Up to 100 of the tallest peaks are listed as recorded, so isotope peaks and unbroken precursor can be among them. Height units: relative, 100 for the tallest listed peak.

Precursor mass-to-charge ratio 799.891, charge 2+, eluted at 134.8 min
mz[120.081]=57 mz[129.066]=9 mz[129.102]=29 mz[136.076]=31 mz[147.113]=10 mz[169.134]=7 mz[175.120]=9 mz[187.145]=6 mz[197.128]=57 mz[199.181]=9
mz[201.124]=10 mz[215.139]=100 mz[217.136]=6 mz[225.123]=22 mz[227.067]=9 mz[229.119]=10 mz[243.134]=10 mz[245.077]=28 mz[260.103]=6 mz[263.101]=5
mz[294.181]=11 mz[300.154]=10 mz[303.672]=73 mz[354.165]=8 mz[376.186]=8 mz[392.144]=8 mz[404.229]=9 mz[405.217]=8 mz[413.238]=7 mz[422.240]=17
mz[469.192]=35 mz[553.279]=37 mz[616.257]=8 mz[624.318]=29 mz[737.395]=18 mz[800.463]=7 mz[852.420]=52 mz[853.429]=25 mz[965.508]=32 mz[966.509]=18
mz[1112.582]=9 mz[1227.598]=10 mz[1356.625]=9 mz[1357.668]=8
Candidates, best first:
* EIEDFIDLAMQFK	high
PTMs: none
Molecular formula: C73H111N15O23S
Monoisotopic mass: 1597.7698 Da
Matched intensity: 73%
Cleavages seen: 11 of 12
Precursor neutral mass: 1597.767 Da
Peak annotations: 147.113 -> y1, 294.181 -> y2, 422.240 -> y3, 553.279 -> y4, 624.318 -> y5, 737.395 -> y6, 852.420 -> y7, 965.508 -> y8, 1112.582 -> y9, 1227.598 -> y10, 243.134 -> b2, 129.102 -> y1-18, 404.229 -> y3-18, 405.217 -> y3-17, 225.123 -> b2-18, 354.165 -> b3-18, 469.192 -> b4-18, 616.257 -> b5-18, 215.139 -> a2, 201.124 -> int. ID-28, 227.067 -> int. ED-18, 229.119 -> int. ID, 245.077 -> int. ED, 263.101 -> int. DF, 300.154 -> int. DLA, 376.186 -> int. DFI, 392.144 -> int. EDF, 413.238 -> int. IDLA, 120.081 -> imm. F, 853.429 -> y7 M+1, 966.509 -> y8 M+1

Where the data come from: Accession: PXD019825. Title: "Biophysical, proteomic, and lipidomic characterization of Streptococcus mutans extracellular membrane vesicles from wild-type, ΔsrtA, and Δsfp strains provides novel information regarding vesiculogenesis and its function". Origin (species): Streptococcus mutans serotype C. Proteins were cut into peptides with trypsin. Which instrument? Q Exactive HF.